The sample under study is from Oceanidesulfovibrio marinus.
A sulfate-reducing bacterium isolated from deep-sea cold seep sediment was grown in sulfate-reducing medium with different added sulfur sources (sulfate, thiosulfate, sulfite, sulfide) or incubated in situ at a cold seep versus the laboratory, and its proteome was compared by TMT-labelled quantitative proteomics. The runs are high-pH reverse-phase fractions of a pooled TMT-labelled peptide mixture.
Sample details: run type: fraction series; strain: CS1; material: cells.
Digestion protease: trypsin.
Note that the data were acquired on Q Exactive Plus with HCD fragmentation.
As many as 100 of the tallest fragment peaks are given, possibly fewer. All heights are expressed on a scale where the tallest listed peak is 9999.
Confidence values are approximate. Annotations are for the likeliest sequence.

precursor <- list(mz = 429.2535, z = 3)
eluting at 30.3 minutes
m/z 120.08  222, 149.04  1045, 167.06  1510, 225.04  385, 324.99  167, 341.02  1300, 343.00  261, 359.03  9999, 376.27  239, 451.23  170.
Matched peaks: 120.08 imm. F, 376.27 y1, 451.23 b4
Call: HEAIFQALK(tmt)
Probability correct: 55%
Alternative assignments: none of these (prob. 45%)